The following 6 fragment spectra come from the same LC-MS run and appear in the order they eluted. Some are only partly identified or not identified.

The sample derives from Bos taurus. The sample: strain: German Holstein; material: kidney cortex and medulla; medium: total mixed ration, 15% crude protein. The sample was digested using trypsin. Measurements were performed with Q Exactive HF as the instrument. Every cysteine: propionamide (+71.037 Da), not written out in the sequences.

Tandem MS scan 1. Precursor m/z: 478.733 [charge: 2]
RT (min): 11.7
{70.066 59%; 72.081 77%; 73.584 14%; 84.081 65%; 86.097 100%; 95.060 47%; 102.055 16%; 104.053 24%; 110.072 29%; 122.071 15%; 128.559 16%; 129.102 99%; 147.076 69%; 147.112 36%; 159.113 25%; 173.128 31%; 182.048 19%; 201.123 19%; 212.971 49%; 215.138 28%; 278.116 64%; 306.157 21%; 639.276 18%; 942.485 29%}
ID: unassigned
Neutral mass: 955.451 Da

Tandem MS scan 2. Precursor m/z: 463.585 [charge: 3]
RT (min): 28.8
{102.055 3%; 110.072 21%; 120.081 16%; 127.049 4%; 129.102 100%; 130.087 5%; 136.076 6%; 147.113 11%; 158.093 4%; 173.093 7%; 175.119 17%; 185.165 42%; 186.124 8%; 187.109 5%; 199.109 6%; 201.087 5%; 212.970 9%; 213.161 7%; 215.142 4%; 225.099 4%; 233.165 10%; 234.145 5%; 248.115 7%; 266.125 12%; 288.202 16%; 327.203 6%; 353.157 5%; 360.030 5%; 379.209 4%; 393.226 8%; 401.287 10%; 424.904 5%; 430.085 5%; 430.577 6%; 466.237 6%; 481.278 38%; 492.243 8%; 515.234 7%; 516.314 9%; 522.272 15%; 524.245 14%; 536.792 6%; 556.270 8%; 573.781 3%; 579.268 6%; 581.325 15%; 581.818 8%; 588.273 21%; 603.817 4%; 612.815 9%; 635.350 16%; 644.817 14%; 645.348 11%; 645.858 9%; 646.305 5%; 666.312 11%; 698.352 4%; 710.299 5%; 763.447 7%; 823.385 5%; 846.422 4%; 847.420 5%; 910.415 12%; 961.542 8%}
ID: no reliable match
Neutral mass: 1387.733 Da

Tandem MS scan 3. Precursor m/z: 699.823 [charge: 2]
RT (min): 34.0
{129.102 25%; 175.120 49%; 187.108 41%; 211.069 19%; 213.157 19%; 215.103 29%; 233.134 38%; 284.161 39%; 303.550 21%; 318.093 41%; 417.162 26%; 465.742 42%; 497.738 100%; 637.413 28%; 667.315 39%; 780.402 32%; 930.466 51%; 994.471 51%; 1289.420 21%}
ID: unknown
Neutral mass: 1397.631 Da

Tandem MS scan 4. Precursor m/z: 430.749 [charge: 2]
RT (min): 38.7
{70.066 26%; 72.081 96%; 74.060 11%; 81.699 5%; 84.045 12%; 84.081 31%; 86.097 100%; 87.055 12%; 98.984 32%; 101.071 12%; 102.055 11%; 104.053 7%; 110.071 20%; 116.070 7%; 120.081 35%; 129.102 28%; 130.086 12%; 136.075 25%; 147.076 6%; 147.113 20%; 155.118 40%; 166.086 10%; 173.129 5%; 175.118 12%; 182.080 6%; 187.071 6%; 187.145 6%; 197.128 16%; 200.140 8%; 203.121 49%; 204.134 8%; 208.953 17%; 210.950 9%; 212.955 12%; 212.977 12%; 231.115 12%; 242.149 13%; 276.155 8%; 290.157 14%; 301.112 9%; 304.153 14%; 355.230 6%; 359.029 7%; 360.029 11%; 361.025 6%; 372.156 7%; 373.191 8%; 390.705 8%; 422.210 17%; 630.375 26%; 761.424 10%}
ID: unassigned
Neutral mass: 859.483 Da

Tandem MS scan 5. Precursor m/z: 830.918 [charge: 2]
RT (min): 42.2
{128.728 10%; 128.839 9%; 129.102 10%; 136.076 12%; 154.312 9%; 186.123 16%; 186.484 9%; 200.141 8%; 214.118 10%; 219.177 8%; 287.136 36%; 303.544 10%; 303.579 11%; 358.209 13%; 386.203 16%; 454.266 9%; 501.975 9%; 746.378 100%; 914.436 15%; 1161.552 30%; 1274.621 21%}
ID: no peptide assigned
Neutral mass: 1659.821 Da

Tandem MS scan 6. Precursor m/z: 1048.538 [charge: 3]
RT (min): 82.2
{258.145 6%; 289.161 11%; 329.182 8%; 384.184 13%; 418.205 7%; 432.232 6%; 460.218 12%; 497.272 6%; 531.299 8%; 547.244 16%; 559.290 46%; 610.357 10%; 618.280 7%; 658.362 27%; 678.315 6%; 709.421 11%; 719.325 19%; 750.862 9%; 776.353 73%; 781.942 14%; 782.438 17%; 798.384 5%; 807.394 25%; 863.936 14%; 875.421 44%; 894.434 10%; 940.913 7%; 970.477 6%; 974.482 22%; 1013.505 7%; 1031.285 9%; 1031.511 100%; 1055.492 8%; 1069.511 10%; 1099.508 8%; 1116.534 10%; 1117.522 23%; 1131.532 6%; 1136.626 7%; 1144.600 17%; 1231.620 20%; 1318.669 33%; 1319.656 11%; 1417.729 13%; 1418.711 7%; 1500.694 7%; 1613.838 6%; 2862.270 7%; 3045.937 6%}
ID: no reliable match
Neutral mass: 3142.592 Da